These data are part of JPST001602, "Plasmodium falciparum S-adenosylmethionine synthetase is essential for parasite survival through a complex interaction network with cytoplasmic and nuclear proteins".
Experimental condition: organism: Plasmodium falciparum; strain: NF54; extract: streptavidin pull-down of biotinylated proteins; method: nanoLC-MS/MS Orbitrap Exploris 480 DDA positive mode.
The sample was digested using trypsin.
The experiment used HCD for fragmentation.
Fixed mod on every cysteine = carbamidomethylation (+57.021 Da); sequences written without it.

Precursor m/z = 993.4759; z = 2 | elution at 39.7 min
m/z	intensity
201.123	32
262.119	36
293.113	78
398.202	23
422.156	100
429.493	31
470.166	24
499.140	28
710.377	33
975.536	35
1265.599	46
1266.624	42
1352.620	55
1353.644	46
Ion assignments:
1352.620 y11
293.113 b2 +YE
422.156 b3 +E
1265.599 b11
201.123 int(IS)
398.202 int(SPNV)
Sequence: YEEVISPNVFSCDLWK
Confidence: high, 90%
Modified residues: only the fixed ones
Elemental formula: C91H132N20O28S
Theoretical neutral mass: 1984.9241 Da
Intensity explained: 55%
Neutral mass: 1984.937 Da
Residues the ladder does not order: Y1-E2, V4-I5, S6-S11, C12-K16